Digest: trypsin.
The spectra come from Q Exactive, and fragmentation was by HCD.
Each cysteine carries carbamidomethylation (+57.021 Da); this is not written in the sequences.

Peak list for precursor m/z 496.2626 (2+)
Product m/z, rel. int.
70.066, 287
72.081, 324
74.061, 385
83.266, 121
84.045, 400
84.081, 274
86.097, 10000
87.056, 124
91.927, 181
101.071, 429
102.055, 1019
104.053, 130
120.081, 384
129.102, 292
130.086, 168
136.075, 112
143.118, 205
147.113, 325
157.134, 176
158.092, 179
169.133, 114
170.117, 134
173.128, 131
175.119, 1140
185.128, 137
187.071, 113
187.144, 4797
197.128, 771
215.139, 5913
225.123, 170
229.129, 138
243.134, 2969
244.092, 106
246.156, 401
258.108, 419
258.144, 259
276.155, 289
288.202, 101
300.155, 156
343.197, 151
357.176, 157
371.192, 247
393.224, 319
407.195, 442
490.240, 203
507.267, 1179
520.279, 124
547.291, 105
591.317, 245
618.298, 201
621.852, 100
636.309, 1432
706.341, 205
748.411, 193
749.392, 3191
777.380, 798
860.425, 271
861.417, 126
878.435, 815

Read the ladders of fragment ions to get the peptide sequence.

With m/z 496.2626 and charge 2+, the precursor has a neutral mass of 990.511 Da.

y-ion ladder, read starting at the C-terminus, from H2O plus a proton (19.018):
y1 147.113: +128.095 = K
y2 276.155: +129.042 = E
y3 407.195: +131.040 = M
y4 520.279: +113.084 = L/I
y5 591.317: +71.038 = A
y6 706.341: +115.024 = tentatively D
y7 777.380: +71.039 = A
Intact peptide (MH+) less the final y ion: 214.14 = possibly L/I + T (order not shown)

These singly charged ions give only part of the sequence: (214.14 Da)A(115.024 Da)ALMEK. Leu and Ile weigh the same, so both are written L.

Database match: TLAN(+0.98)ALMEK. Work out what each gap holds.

TL accounts for the 214.14 gap (calc. 214.132).
N(+0.98) accounts for the 115.024 gap (calc. 115.027).
Peptide mass: 990.506 Da (calculated).

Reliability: 98%
Fragment assignments:
m/z 74.061: a1
m/z 84.045: imm. E-H2O
m/z 84.081: imm. K-NH3
m/z 86.097: imm. L/I
m/z 102.055: imm. E
m/z 104.053: imm. M
m/z 129.102: y1-H2O
m/z 130.086: y1-NH3
m/z 147.113: y1
m/z 157.134: int LA-CO
m/z 185.128: int LA
m/z 187.071: int AN(+0.98)
m/z 187.144: a2
m/z 197.128: b2-H2O
m/z 215.139: b2
m/z 258.108: int AN(+0.98)A
m/z 258.144: y2-H2O
m/z 276.155: y2
m/z 300.155: int LAN(+0.98)
m/z 371.192: int LAN(+0.98)A
m/z 407.195: y3
m/z 520.279: y4
m/z 591.317: y5
m/z 706.341: y6
m/z 777.380: y7